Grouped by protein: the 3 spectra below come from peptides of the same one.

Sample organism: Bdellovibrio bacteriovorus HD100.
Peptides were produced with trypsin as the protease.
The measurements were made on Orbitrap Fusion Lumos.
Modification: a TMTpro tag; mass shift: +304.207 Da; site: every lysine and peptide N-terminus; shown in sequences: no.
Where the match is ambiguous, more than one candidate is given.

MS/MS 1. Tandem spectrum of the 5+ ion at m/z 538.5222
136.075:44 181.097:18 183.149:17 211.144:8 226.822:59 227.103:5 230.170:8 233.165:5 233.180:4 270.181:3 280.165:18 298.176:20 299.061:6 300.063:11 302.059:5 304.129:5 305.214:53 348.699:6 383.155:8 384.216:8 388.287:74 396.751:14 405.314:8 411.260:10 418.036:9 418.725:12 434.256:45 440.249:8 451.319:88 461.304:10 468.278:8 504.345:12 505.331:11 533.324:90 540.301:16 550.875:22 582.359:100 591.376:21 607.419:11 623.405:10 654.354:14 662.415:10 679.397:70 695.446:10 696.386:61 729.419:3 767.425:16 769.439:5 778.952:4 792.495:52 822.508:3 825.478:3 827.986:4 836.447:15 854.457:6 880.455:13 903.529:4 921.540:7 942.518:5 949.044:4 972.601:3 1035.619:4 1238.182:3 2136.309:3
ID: EVYASAKPTVLEPIMK [very high, 99%]
Explained peaks: imm Y 136.075, internal PI-CO 183.149, internal PI 211.144, internal EP 227.103, internal PTV-H2O 280.165, internal PTV 298.176, cleaved tag 305.214, y4++ 396.751, internal PTVL 411.260, b1 434.256, y1 451.319, internal AK 504.345, a2 505.331, b2 533.324, internal PTVLE 540.301, y2 582.359, internal SAK 591.376, internal ASAK 662.415, b7++ 679.397, y3 695.446, b3 696.386, b4 767.425, b9-H2O++ 769.439, y4 792.495, b10++ 827.986, b5-H2O 836.447, b5 854.457, y5-H2O 903.529, y5 921.540, b12++ 949.044

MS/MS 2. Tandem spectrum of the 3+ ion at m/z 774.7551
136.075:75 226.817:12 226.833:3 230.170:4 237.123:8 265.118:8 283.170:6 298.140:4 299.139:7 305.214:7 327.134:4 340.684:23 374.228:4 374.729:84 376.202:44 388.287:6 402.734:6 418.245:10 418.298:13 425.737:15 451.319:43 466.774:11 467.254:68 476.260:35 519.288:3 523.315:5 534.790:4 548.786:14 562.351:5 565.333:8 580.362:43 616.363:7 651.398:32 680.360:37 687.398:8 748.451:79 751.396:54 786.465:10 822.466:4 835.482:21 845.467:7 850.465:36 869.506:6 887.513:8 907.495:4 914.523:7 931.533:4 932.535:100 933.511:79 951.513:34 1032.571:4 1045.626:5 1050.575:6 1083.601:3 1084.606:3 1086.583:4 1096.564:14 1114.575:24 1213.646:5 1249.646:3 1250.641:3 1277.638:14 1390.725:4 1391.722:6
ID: LM[+15.9949]DAVTYYLPSPAEK [very high, 99%]
Explained peaks: imm Y 136.075, internal TY-CO 237.123, internal TY 265.118, internal PAE 298.140, internal YY-CO 299.139, cleaved tag 305.214, internal YY 327.134, y4++ 374.729, y5++ 418.245, b1 418.298, y1 451.319, y6++ 466.774, y7++ 523.315, y2-H2O 562.351, b2 565.333, y2 580.362, b3-CH4SO 616.363, y3 651.398, b3 680.360, b4-CH4SO 687.398, y4 748.451, b4 751.396, b5-CH4SO 786.465, a5 822.466, y5 835.482, b5 850.465, b6-CH4SO 887.513, y6-H2O 914.523, y6 932.535, b6 951.513, y7 1045.626, b7-CH4SO 1050.575, a7 1086.583, b7-H2O 1096.564, b7 1114.575, b8-CH4SO 1213.646, a8 1249.646, a8 isotope 1250.641, b8 1277.638, b9 1390.725, b9 isotope 1391.722

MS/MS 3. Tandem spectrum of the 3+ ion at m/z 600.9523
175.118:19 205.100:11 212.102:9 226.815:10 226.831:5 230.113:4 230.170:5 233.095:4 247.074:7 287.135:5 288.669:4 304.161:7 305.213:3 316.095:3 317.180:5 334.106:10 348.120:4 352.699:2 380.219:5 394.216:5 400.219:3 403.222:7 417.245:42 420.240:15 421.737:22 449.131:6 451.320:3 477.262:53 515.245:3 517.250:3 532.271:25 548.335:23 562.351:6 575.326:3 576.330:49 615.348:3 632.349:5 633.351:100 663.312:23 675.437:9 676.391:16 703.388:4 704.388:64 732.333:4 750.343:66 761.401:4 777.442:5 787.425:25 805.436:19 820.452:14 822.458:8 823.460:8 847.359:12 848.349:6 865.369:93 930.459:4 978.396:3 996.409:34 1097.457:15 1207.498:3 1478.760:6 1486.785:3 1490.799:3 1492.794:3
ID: DGVGATMDSMDLER [very high, 99%]
Explained peaks: y1 175.118, internal TM-CO 205.100, internal GAT-H2O 212.102, internal GAT 230.113, internal TM 233.095, internal MD 247.074, y2-NH3 287.135, y2 304.161, cleaved tag 305.213, internal MDS-H2O 316.095, internal MDS 334.106, internal TMD 348.120, y3-NH3 400.219, y3 417.245, b1 420.240, internal DSMD 449.131, b2 477.262, y4-NH3 515.245, y4 532.271, a3 548.335, b3 576.330, b4 633.351, y5 663.312, a5 676.391, b5 704.388, y6-H2O 732.333, y6 750.343, a6 777.442, b6-H2O 787.425, b6 805.436, y7-H2O 847.359, y7-NH3 848.349, y7 865.369, y8-H2O 978.396, y8 996.409, y9 1097.457, y11-H2O 1207.498

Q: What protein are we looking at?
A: Elongation factor G 2 (fusA2, Q6MP77).

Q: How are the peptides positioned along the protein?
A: DGVGATMDSMDLER (47-60), LMDAVTYYLPSPAEK (273-287), EVYASAKPTVLEPIMK (594-609).

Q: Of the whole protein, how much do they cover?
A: A total of 45 of 702 residues (6%).